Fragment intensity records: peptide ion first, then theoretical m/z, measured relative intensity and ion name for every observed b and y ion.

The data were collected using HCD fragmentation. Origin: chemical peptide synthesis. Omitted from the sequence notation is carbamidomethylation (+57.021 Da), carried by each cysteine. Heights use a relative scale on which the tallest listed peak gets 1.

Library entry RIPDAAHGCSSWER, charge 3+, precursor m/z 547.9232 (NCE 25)
175.119[0.18](y1) 277.158[0.34](b5^2)
381.206[0.94](b7^2) 409.717[0.36](b8^2)
482.272[0.50](b4) 489.732[0.20](b9^2)
490.241[0.12](y3) 509.712[0.82](y8^2)
533.248[0.12](b10^2) 545.230[0.04](y9^2)
553.309[0.15](b5) 576.764[0.03](b11^2)
577.273[0.06](y4) 580.749[0.98](y10^2)
624.346[0.94](b6) 664.305[0.19](y5)
669.804[0.04](b12^2) 686.789[0.12](y12^2)
734.325[0.34](b13^2) 743.331[0.13](y13^2)
824.336[0.26](y6) 881.357[1.00](y7)
1018.416[0.06](y8)

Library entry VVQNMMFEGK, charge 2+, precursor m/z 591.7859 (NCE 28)
147.113[0.09](y1) 199.144[0.49](b2)
204.134[0.18](y2) 327.203[0.12](b3)
333.177[0.15](y3) 480.245[0.37](y4)
492.717[0.15](y8^2) 611.286[0.28](y5)
742.326[0.22](y6) 850.395[0.05](b7)
856.369[0.77](y7) 984.428[1.00](y8)
1083.496[0.16](y9)

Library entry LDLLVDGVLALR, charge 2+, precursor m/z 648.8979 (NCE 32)
175.119[0.07](y1) 229.118[0.29](b2)
288.203[0.03](y2) 342.202[0.60](b3)
359.240[0.07](y3) 455.286[0.10](b4)
472.324[0.12](y4) 554.355[0.03](b5)
571.393[0.03](y5) 628.414[0.46](y6)
726.403[0.02](b7) 743.441[0.89](y7)
842.509[1.00](y8) 955.594[0.37](y9)
1068.678[0.08](y10) 1183.704[0.07](y11)

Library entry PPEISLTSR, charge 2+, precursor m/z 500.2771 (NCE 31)
175.119[0.05](y1) 195.113[0.04](b2)
262.151[0.02](y2) 324.155[0.07](b3)
363.199[0.06](y3) 437.239[0.04](b4)
451.751[1.00](y8^2) 476.283[0.05](y4)
563.315[0.32](y5) 676.399[0.40](y6)
805.441[0.35](y7) 902.494[0.80](y8)

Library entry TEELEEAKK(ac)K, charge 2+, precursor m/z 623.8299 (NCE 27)
147.113[0.19](y1) 231.098[0.94](b2)
317.218[0.26](y2) 360.140[0.79](b3)
387.721[0.01](y6^2) 444.263[0.12](y7^2)
445.313[0.19](y3) 473.224[0.20](b4)
508.785[1.00](y8^2) 516.350[0.31](y4)
573.306[0.28](y9^2) 645.393[0.47](y5)
731.309[0.08](b6) 774.436[0.79](y6)
802.346[0.06](b7) 887.520[0.61](y7)
930.441[0.02](b8) 1016.562[0.79](y8)
1100.547[0.20](b9) 1145.605[0.02](y9)

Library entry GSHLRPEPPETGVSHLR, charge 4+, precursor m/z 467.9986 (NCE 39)
145.061[0.07](b2) 175.119[0.65](y1)
213.135[0.22](y3^2) 256.651[0.20](y4^2)
257.149[0.04](y7^3) 276.156[0.05](b5^2)
282.120[0.17](b3) 288.203[0.36](y2)
324.682[0.05](b6^2) 389.204[0.34](b7^2)
395.204[0.05](b4) 420.211[0.10](b12^3)
425.262[0.30](y3) 437.730[0.68](b8^2)
440.230[0.04](y12^3) 486.257[0.21](b9^2)
498.267[0.07](y9^2) 512.294[1.00](y4)
546.793[0.04](y10^2) 550.778[0.14](b10^2)
551.305[0.13](b5) 611.362[0.07](y5)
629.812[0.04](b12^2) 648.358[0.05](b6)
668.384[0.27](y6) 769.432[0.26](y7)
777.400[0.35](b7) 874.453[0.08](b8)
898.474[0.08](y8) 995.527[0.07](y9)
1258.617[0.05](b12)

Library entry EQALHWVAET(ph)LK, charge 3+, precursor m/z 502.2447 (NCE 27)
147.113[0.17](y1) 258.108[0.06](b2)
260.197[0.18](y2) 321.149[0.09](y5^2)
383.188[0.04](b6^2) 441.211[0.05](y3)
532.252[0.49](y8^2) 532.762[0.23](b9^2)
570.253[0.12](y4) 588.794[0.23](y9^2)
624.313[0.86](y10^2) 641.291[1.00](y5)
688.342[0.04](y11^2) 740.359[0.25](y6)
926.438[0.25](y7) 1064.516[0.03](b9)

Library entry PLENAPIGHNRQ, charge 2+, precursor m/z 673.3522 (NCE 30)
147.076[0.29](y1) 211.144[0.34](b2)
303.178[0.04](y2) 340.187[0.28](b3)
411.222[0.15](y7^2) 417.220[0.12](y3)
446.741[0.06](y8^2) 454.230[0.18](b4)
503.762[0.06](y9^2) 525.267[0.29](b5)
554.279[0.09](y4) 568.284[0.16](y10^2)
600.318[0.07](b11^2) 611.301[0.28](y5)
622.320[0.03](b6) 624.826[0.13](y11^2)
724.385[0.07](y6) 735.404[0.03](b7)
792.425[0.01](b8) 821.438[1.00](y7)
892.475[0.18](y8) 929.484[0.03](b9)
1006.518[0.22](y9) 1135.560[0.19](y10)
1248.644[0.04](y11)

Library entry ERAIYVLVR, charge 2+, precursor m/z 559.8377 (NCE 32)
175.119[0.54](y1) 274.187[0.04](y2)
286.151[0.11](b2) 357.188[0.03](b3)
366.706[0.02](b6^2) 387.271[0.07](y3)
423.248[0.02](b7^2) 470.272[0.02](b4)
486.340[0.11](y4) 495.316[1.00](y8^2)
633.336[0.08](b5) 649.403[0.30](y5)
732.404[0.19](b6) 762.487[0.12](y6)
833.524[0.31](y7) 845.488[0.25](b7)
944.556[0.17](b8)

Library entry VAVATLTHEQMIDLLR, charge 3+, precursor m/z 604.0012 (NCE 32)
171.113[0.98](b2) 175.119[0.20](y1)
270.181[0.19](b3) 288.203[0.08](y2)
341.218[0.05](b4) 401.287[0.27](y3)
516.314[0.16](y4) 577.803[0.40](y9^2)
628.327[0.40](y10^2) 629.398[0.13](y5)
684.869[0.18](y11^2) 735.393[0.54](y12^2)
760.439[0.16](y6) 761.900[0.21](b14^2)
770.911[1.00](y13^2) 820.445[0.80](y14^2)
855.964[0.39](y15^2) 888.497[0.25](y7)
1017.540[0.39](y8) 1154.599[0.31](y9)
1255.646[0.20](y10) 1368.730[0.05](y11)

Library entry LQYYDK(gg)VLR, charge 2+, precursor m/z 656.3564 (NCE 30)
175.119[0.08](y1) 242.150[0.45](b2)
288.203[0.06](y2) 387.271[0.05](y3)
405.213[0.08](b3) 454.253[0.03](y6^2)
535.785[0.06](y7^2) 599.814[0.03](y8^2)
629.409[0.14](y4) 744.436[0.21](y5)
907.500[0.38](y6) 1070.563[1.00](y7)
1198.621[0.03](y8)